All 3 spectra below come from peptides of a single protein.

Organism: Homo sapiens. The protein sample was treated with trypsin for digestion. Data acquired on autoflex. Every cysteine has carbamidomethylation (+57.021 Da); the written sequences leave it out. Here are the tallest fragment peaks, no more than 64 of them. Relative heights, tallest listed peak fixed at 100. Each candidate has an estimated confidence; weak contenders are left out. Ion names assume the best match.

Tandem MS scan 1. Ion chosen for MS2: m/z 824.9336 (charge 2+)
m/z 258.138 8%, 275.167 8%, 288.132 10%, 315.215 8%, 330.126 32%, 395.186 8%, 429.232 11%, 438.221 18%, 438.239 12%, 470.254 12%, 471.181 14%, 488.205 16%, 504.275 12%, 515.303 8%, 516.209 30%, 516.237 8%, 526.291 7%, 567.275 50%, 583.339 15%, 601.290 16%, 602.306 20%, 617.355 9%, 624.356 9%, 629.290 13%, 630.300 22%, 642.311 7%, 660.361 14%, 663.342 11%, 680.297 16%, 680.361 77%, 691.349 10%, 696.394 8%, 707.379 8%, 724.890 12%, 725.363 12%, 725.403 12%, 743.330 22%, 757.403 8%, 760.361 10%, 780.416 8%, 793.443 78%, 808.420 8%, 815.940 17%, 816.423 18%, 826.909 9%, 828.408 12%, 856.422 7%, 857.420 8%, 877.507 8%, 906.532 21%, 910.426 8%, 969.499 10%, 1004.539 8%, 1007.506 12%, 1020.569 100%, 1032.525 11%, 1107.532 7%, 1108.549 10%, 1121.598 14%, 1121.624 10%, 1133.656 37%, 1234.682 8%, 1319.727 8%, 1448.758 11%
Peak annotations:
275.167 y2 +QK
438.239 y3 +Y
567.275 y4 +E
680.361 y5 +L
793.443 y6 +L
906.532 y7 +L
1020.569 y8 +N
1133.656 y9 +L
1319.727 y10 +W
660.361 y10^2+
1448.758 y11 +E
724.890 y11^2+
330.126 b3 +AEE
516.209 b4 +W
629.290 b5 +L
743.330 b6 +N
856.422 b7 +L
969.499 b8 +L
663.342 y5-17
780.416 y12-18^2+
815.940 p-18^2+
816.423 p-17^2+
Candidates, best first:
1. AEEWLNLLLEYQK | 0.99

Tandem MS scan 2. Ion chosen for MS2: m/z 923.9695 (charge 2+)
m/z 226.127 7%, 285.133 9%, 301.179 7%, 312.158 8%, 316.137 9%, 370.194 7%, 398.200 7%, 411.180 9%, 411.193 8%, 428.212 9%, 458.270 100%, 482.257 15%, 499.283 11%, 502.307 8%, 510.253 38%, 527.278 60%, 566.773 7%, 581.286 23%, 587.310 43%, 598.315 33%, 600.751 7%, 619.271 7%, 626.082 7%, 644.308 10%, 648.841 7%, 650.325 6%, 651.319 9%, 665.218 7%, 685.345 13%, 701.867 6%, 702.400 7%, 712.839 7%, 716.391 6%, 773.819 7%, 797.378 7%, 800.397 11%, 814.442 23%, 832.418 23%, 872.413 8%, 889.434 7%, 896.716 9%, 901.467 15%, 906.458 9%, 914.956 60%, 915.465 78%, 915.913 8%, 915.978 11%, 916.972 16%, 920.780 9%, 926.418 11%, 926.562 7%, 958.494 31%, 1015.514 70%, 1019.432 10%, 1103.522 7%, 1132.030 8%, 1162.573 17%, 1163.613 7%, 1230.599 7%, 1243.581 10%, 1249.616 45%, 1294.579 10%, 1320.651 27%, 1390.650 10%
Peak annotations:
458.270 y4
587.310 y5 +E
814.442 y7 +NI
901.467 y8 +S
958.494 y9 +G
1015.514 y10 +G
1162.573 y11 +F
1249.616 y12 +S
1320.651 y13 +A
428.212 b4
527.278 b5 +V
598.315 b6 +A
685.345 b7 +S
832.418 b8 +F
889.434 b9 +G
411.193 b4-17
510.253 b5-17
581.286 b6-17
872.413 b9-17
1243.581 b13-17
499.283 a5
914.956 p-18^2+
915.465 p-17^2+
Candidates, best first:
1. QLGEVASFGGSNIEPSVR | 0.99

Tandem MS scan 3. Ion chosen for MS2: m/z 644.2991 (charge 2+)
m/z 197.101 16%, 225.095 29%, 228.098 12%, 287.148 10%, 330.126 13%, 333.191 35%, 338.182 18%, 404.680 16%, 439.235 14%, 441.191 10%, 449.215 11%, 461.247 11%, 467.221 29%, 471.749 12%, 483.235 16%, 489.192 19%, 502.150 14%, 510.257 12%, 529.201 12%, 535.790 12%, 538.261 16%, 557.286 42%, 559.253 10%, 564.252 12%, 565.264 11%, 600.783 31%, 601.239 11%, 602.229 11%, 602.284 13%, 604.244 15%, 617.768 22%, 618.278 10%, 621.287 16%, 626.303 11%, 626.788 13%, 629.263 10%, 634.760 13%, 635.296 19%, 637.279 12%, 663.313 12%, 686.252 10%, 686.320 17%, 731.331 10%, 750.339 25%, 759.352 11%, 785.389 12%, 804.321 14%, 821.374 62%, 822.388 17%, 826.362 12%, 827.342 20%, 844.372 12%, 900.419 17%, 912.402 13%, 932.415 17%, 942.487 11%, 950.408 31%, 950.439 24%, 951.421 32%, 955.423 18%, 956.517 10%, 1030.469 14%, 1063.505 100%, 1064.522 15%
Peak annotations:
333.191 y2 +WK
461.247 y3 +Q
663.313 y5 +SD
750.339 y6 +S
821.374 y7 +A
950.408 y8 +E
1063.505 y9 +L
600.783 y10^2+ +H
225.095 b2 +SH
338.182 b3 +L
467.221 b4 +E
538.261 b5 +A
827.342 b8 +SSD
955.423 b9 +Q
559.253 y4-17
932.415 y8-18
449.215 b4-18
197.101 a2
635.296 p-18^2+
Candidates, best first:
1. SHLEASSDQWK | 0.99

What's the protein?
Dystrophin (DMD, P11532).